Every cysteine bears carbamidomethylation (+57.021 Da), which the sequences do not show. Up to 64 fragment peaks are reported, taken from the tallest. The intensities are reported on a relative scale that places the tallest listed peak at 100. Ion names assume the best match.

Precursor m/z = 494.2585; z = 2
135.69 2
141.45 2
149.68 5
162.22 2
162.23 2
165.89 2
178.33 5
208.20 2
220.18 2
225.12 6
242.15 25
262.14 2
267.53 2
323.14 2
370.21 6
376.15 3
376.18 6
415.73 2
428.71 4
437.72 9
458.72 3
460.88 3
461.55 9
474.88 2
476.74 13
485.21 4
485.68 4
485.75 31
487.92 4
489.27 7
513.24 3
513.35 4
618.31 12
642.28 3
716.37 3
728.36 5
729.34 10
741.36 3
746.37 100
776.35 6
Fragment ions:
y6	746.37
p-NH3++	485.75
b2	242.15
y5	618.31
y6-NH3	729.34
y7++	437.72
y4	489.27
y3	376.18
b2-NH3	225.12
b3	370.21
y6-H2O	728.36
y7-H2O++	428.71
y2	262.14
Possible identities:
- LQQELNDK	99%
Modifications: none | Elemental formula: C41H70N12O16 | Mass error: -0.8 ppm | Bond coverage: 6 of 7 | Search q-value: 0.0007 | Residues whose order the peaks leave open: D7-K8

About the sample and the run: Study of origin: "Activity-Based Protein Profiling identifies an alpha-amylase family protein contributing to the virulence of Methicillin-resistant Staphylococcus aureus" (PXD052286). The material is from Staphylococcus aureus. Experimental condition: strain: USA300 JE2; material: cells; medium: tryptic soy agar with 100 mM MgCl2; time: 24 h growth; extract: streptavidin enrichment of probe-labelled proteins. The proteins were cleaved with trypsin. The peptide ions were fragmented by CID; the mass spectrometer was LTQ Orbitrap.